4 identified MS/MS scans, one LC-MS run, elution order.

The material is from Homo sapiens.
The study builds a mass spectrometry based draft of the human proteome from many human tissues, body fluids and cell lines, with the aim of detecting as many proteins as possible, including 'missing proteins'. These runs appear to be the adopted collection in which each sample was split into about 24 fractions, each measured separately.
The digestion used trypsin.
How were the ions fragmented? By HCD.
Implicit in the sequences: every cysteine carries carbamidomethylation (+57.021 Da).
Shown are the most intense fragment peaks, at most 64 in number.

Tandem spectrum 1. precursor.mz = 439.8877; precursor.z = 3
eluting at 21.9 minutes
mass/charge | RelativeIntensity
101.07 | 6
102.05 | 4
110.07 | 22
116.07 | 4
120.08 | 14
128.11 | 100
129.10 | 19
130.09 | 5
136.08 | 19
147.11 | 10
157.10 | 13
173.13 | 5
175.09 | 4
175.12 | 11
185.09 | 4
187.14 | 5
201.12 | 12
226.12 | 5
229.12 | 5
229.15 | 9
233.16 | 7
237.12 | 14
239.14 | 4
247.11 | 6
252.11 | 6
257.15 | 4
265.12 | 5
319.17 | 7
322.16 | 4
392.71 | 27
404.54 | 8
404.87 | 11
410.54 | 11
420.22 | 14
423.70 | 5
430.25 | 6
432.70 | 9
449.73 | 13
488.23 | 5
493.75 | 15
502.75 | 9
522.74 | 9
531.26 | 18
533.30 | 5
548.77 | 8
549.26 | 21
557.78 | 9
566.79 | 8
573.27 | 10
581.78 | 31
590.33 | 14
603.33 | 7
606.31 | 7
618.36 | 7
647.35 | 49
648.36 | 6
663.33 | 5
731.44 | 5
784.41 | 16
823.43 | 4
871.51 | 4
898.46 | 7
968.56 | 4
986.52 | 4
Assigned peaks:
110.07 → imm(H)
128.11 → a1
136.08 → imm(Y)
175.12 → y1
229.15 → a2
237.12 → int. TY-CO
239.14 → b2-H2O
247.11 → int. TY-H2O
252.11 → int. NH
257.15 → b2
265.12 → int. TY
319.17 → y3
392.71 → y8++
420.22 → y4
449.73 → b8++
522.74 → y10-NH3++
531.26 → y10++
533.30 → y5
573.27 → y11-NH3++
581.78 → y11++
590.33 → y6
647.35 → y7
784.41 → y8
898.46 → y9
Putative IDs:
1. [Acetyl]-LTYNHGGITGSR, firm
Order not fixed by the main ion series: G10-S11

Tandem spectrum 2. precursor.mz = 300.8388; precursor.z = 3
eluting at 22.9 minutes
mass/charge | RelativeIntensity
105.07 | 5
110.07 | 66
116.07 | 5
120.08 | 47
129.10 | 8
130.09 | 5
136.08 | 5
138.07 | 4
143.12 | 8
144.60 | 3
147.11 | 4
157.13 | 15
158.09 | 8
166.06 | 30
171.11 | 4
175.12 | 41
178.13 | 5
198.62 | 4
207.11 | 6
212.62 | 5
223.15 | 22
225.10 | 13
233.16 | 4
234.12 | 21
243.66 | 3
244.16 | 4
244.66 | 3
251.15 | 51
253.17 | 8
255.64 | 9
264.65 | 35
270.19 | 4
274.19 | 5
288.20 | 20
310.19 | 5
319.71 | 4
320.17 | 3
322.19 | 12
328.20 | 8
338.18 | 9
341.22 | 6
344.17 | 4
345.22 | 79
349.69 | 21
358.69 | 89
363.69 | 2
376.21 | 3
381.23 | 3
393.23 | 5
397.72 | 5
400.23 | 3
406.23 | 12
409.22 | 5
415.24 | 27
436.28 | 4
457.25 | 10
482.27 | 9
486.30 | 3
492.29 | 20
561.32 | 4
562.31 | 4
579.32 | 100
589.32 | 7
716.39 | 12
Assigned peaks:
110.07 → imm(H)
120.08 → imm(F)
143.12 → int. GI-CO
144.60 → y2++
157.13 → a2
158.09 → y1-NH3
171.11 → int. GI
175.12 → y1
223.15 → int. LH-CO
225.10 → int. HS
251.15 → int. LH
270.19 → y2-H2O
288.20 → y2
320.17 → int. LHS-H2O
322.19 → b3
328.20 → y3-NH3
338.18 → int. LHS
345.22 → y3
349.69 → y6-H2O++
358.69 → y6++
406.23 → y7-H2O++
409.22 → b4
415.24 → y7++
492.29 → y4
561.32 → y5-H2O
579.32 → y5
716.39 → y6
Putative IDs:
1. ALHSFGIR, firm
Order not fixed by the main ion series: none

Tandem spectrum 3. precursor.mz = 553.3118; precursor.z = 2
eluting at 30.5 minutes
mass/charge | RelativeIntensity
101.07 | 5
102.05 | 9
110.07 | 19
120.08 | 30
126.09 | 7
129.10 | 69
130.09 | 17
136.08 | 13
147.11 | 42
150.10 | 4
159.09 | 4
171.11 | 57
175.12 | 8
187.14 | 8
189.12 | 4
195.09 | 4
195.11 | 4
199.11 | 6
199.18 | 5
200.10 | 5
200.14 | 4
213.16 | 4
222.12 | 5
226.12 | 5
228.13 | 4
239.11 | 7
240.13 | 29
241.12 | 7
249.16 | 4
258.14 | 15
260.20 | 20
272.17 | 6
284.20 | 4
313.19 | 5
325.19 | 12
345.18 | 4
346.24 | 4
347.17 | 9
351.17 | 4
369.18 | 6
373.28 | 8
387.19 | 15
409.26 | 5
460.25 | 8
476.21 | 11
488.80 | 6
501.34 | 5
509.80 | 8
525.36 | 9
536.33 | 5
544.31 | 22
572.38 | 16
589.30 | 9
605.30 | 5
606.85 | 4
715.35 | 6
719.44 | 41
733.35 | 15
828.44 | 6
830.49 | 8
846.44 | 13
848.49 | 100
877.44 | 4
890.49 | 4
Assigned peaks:
101.07 → imm(Q)
102.05 → a1
120.08 → imm(F)
129.10 → y1-H2O
130.09 → y1-NH3
147.11 → y1
200.10 → int. AQ
240.13 → b2-H2O
241.12 → b2-NH3
258.14 → b2
260.20 → y2
313.19 → int. AQI
369.18 → b3-H2O
373.28 → y3
387.19 → b3
460.25 → int. FAQI
476.21 → int. EFAQ
488.80 → y8++
501.34 → y4
544.31 → p-H2O++
572.38 → y5
605.30 → b5
715.35 → b6-H2O
719.44 → y6
733.35 → b6
828.44 → b7-H2O
830.49 → y7-H2O
846.44 → b7
848.49 → y7
Putative IDs:
1. [Acetyl]-SKEFAQIIK, firm
Order not fixed by the main ion series: none

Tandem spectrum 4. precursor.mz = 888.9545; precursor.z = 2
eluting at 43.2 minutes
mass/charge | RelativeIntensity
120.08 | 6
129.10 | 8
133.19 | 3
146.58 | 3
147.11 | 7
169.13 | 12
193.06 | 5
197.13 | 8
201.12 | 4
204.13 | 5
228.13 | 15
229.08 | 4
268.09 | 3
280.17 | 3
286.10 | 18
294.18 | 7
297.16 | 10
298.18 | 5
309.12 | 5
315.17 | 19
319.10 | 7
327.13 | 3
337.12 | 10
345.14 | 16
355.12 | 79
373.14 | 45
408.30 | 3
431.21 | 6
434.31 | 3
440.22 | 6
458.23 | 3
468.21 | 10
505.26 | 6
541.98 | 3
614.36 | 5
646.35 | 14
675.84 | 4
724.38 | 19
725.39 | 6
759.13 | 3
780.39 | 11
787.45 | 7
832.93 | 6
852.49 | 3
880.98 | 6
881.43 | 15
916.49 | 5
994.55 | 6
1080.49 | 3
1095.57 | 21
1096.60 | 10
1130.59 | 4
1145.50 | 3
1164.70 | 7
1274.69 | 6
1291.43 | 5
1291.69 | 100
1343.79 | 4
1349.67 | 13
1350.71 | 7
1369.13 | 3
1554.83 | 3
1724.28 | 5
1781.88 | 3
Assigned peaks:
120.08 → imm(F)
129.10 → y1-H2O
147.11 → y1
169.13 → int. PV-CO
197.13 → int. PV
201.12 → int. SI
204.13 → y2
229.08 → b2
268.09 → b3-H2O
280.17 → int. SIP-H2O
286.10 → b3
298.18 → int. SIP
315.17 → int. GGSI
345.14 → a4
355.12 → b4-H2O
373.14 → b4
468.21 → b5-H2O
505.26 → y5
646.35 → y12++
780.39 → y7
881.43 → y8
1095.57 → y10
1291.69 → y12
Putative IDs:
1. [Acetyl]-EGGSIPVTLTFQEATGK, firm
Order not fixed by the main ion series: E1-G2, P6-V7, T8-L9, F11-Q12, E13-T15